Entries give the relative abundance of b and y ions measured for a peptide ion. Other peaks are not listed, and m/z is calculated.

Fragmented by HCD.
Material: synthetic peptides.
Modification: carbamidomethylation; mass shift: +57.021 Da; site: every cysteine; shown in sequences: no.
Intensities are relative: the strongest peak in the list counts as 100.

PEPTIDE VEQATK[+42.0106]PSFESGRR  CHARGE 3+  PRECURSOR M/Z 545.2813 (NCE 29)
175.119 2 y1
229.118 18 b2
357.177 5 b3
468.238 40 y8^2
475.274 2 y4
553.291 13 y9^2
603.815 36 y10^2
604.316 10 y5
639.333 69 y11^2
703.363 100 y12^2
767.884 29 y13^2
935.469 3 y8

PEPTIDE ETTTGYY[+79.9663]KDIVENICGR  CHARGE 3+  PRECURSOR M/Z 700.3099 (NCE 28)
231.098 7 b2
232.140 9 y2
392.171 34 y3
424.208 2 y7^2
505.255 19 y4
570.218 7 b9^2
619.298 54 y5
723.826 15 y11^2
748.341 100 y6
805.358 15 y12^2
833.868 70 y13^2
847.409 53 y7
884.392 36 y14^2
934.916 44 y15^2
960.493 8 y8
1075.520 12 y9
1139.429 14 b9
1252.513 14 b10

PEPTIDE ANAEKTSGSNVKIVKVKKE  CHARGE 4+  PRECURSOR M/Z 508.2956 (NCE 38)
148.060 51 y1
186.087 93 b2
211.143 2 y5^3
252.163 4 y4^2
257.124 11 b3
276.155 100 y2
316.211 5 y5^2
365.745 6 y6^2
386.167 2 b4
404.250 56 y3
422.287 9 y7^2
424.606 5 y11^3
443.614 3 y12^3
472.624 6 y13^3
486.334 22 y8^2
503.319 27 y4
506.307 6 y14^3
535.868 13 y9^2
549.005 18 y15^3
592.019 4 y16^3
592.890 10 y10^2
615.310 4 b6
615.698 16 y17^3
631.414 31 y5
636.406 9 y11^2
653.713 12 y18^3
664.917 25 y12^2
708.433 35 y13^2
730.482 32 y6
758.956 42 y14^2
823.004 14 y15^2
843.566 28 y7
887.525 6 y16^2
960.438 2 b10
971.661 16 y8
1070.730 2 y9

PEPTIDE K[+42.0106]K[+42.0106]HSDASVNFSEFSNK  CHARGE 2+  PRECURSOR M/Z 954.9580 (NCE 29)
261.156 37 y2
341.218 51 b2
348.188 53 y3
478.277 44 b3
495.256 52 y4
526.262 17 b9^2
565.309 13 b4
599.796 11 b10^2
680.336 17 b5
711.331 35 y6
751.373 17 b6
784.852 100 y14^2
858.399 11 y7
869.905 15 y15^2
972.442 20 y8
1051.517 16 b9
1071.510 12 y9
1198.585 32 b10
1229.580 16 y11
1414.660 12 b12
1431.639 60 y13
1568.698 58 y14

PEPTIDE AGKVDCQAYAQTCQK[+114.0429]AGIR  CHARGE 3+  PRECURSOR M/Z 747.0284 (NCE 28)
175.119 33 y1
257.161 17 b3
345.224 42 y3
356.229 26 b4
380.176 25 b7^2
415.695 23 b8^2
416.262 58 y4
471.256 18 b5
473.748 19 y7^2
532.745 23 b10^2
596.774 27 b11^2
647.298 20 b12^2
658.399 33 y5
705.351 20 y11^2
786.458 34 y6
830.383 66 b8
942.428 30 y15^2
946.489 73 y7
993.446 57 b9
1047.536 100 y8
1064.483 58 b10
1175.595 57 y9
1192.542 25 b11
1246.632 41 y10

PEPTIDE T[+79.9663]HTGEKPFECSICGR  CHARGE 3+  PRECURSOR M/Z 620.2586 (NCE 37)
175.119 11 y1
232.140 13 y2
319.080 3 b2
376.663 2 y6^2
392.171 34 y3
505.255 28 y4
563.244 21 y9^2
592.287 66 y5
627.292 10 y10^2
720.324 6 y12^2
734.302 4 b12^2
752.318 100 y6
770.848 14 y13^2
881.360 79 y7
1028.429 43 y8
1107.451 4 b9
1125.482 75 y9